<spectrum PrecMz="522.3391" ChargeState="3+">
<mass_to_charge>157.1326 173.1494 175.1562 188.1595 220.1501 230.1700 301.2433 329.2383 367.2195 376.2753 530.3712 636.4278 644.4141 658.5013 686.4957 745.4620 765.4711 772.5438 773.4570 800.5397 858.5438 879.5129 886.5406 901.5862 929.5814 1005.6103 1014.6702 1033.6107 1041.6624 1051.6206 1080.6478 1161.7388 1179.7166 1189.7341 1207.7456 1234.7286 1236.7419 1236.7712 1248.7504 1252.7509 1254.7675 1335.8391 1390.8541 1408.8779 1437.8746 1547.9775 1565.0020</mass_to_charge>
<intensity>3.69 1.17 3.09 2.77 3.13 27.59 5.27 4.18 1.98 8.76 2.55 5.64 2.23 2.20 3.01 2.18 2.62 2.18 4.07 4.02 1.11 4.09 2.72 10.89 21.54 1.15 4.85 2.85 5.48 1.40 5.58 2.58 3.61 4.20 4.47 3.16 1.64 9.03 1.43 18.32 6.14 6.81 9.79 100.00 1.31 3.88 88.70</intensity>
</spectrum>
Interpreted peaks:
230.1700  cleaved tag
301.2433  a1
329.2383  b1
376.2753  y1
636.4278  y3
658.5013  a2
686.4957  b2
765.4711  y4
772.5438  a3
800.5397  b3
879.5129  y5
901.5862  a4
929.5814  b4
1161.7388  a6
1189.7341  b6
1236.7712  y6
1565.0020  precursor
Sequence: [+229.1629]-VK[+229.1629]NELFK[+229.1629]
Assignment confidence: 0.98
Close rivals: -
Mass error: -0.1 ppm | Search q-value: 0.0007 | Protein: Hydroxyacyl-coenzyme A dehydrogenase, mitochondrial (HADH, Q16836) | Order taken from the database: L5-F6

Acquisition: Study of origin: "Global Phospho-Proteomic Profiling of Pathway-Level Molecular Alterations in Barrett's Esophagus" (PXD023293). organism=Homo sapiens. Recorded for this sample: material: esophageal biopsy; multiplexed: Barrett's esophagus, paired adjacent normal and non-Barrett's control biopsies. Protease: trypsin. MS/MS acquired on Q Exactive HF-X. The peak lists were processed by MaxQuant, which moves fragments of known charge to their 1+ m/z.